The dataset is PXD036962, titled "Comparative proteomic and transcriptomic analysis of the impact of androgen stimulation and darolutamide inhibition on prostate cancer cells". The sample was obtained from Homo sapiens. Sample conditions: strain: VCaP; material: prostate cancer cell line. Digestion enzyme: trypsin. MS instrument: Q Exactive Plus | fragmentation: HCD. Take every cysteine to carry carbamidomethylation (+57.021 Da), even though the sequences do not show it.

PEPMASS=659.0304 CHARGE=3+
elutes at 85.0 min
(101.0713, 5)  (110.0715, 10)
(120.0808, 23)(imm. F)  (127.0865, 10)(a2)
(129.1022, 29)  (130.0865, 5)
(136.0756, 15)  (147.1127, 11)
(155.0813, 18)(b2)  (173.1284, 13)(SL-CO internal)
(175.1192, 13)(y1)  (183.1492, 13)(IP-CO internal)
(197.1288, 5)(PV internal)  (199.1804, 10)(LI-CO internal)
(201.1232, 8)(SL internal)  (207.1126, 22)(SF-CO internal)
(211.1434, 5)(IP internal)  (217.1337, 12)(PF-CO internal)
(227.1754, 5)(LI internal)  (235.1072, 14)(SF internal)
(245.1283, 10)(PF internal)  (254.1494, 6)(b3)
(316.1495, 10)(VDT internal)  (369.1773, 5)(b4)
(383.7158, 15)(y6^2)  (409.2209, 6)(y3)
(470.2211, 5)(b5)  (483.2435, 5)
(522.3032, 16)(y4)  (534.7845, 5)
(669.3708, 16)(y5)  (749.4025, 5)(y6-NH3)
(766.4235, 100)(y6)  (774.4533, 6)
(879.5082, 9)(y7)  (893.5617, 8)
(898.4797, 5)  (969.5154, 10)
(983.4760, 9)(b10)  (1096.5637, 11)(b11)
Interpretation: GPVDTKPSNSLIPFLSFR (almost certain)
Molecular formula: C91H143N23O26; Precursor error: +6.0 ppm; Matched intensity: 77%; Bonds covered: 11 of 17; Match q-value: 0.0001; From protein: Serine/threonine-protein kinase MRCK gamma (CDC42BPG, Q6DT37); Taxon: Homo sapiens; Precursor neutral mass: 1974.069 Da